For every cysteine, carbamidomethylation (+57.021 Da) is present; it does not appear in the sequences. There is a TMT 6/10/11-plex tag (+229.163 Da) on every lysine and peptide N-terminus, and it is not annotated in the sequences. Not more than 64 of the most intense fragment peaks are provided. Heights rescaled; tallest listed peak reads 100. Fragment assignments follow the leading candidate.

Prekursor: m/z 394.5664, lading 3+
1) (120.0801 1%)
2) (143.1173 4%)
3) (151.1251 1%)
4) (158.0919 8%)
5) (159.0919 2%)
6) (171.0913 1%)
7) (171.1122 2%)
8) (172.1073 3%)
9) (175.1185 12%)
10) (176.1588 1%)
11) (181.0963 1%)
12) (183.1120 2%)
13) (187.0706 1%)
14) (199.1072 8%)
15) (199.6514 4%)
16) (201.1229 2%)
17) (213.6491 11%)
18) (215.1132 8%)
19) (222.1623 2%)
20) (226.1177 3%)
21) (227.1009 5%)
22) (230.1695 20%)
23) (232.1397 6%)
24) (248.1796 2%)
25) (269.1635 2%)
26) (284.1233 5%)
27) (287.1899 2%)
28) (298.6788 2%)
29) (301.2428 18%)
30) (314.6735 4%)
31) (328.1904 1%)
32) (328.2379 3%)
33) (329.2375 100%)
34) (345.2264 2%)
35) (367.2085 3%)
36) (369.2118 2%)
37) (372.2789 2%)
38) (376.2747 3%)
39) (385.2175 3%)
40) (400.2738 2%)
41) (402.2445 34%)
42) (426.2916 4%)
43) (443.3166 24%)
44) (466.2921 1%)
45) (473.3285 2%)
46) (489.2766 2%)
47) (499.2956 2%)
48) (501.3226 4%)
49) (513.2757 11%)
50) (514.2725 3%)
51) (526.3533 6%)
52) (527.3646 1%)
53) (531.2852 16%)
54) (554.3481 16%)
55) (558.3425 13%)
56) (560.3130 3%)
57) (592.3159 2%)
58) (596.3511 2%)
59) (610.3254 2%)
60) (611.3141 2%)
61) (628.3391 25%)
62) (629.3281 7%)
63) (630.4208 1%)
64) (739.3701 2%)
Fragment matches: y(1) +R at 175.1185, y(2) +G at 232.1397, y(3) +L at 345.2264, y(4) +G at 402.2445, y(5) +E at 531.2852, y(6) +P at 628.3391, y(6)^2+ at 314.6735, b(1) +V at 329.2375, b(2) +P at 426.2916, b(3) +Q at 554.3481, y(1)-NH3 at 158.0919, y(2)-NH3 at 215.1132, y(4)-NH3 at 385.2175, y(5)-H2O at 513.2757, y(6)-H2O at 610.3254, y(6)-NH3 at 611.3141, y(7)-NH3 at 739.3701, a(1) at 301.2428, a(3) at 526.3533, int GL-CO at 143.1173, int GL at 171.1122, int EG at 187.0706, int PE-CO at 199.1072, int PQ at 226.1177, int PE at 227.1009, int PEG at 284.1233, intact tag at 230.1695
Possible peptides:
1. VPQPEGLGR	confident
Elemental formula: C49[13C]4H89N14[15N]O15
Monoisotopic mass: 1180.6767 Da
Matched intensity: 72%
Bonds covered: 8 of 8
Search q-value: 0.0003
Protein match: Isoform 4 of Plectin (PLEC, Q15149-4)
Position in protein: 8-16
Neutral mass: 1180.677 Da
Order not fixed by the main ion series: none

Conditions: The sample derives from Homo sapiens. Recorded for this sample: strain: SaOS-2; material: osteosarcoma cells; tmt mix: MST4 overexpression and empty vector control, three replicates each. Cleaved with trypsin. Tandem mass spectra were obtained on Orbitrap Fusion by means of HCD fragmentation.